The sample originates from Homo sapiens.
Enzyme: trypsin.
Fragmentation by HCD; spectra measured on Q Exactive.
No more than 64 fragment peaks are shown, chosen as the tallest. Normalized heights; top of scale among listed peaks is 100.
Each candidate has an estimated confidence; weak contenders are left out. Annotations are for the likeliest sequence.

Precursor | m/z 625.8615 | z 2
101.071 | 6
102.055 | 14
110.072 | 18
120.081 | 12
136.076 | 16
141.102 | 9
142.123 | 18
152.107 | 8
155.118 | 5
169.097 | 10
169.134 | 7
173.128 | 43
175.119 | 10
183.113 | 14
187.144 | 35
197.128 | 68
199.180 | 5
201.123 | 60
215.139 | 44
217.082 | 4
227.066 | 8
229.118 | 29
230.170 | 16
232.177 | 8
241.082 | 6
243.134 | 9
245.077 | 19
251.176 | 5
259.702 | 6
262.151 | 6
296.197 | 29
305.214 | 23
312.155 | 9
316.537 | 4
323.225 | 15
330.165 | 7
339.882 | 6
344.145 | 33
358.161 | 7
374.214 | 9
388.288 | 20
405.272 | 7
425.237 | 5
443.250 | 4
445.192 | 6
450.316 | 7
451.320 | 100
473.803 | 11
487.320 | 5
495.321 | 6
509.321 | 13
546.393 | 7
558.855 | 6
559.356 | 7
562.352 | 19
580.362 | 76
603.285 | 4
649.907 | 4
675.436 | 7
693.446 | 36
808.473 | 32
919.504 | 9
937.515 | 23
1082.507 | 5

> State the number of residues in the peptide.
The peptide is 8 residues long.

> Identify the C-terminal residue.
K, lysine.

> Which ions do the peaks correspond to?
y1 +K(+304.21) 451.320
y2 +E 580.362
y3 +L 693.446
y4 +D 808.473
y5 +E 937.515
b2 +LT 215.139
b4 +VE 443.250
y2-H2O 562.352
y3-H2O 675.436
y5-H2O 919.504
b2-H2O 197.128
b3-H2O 296.197
b4-H2O 425.237
a2 187.144
internal TV-CO 173.128
internal TV-H2O 183.113
internal TV 201.123
internal ED-CO 217.082
internal ED-H2O 227.066
internal VE 229.118
internal LE 243.134
internal ED 245.077
internal TVE-H2O 312.155
internal TVE 330.165
internal VED 344.145
internal EDL 358.161
internal TVED 445.192
immonium E 102.055
whole tag 305.214

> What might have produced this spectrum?
LTVEDLEK(+304.21)
Confidence in the match: 99%

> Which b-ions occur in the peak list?
b2 and b4.

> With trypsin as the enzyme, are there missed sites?
Count: 0.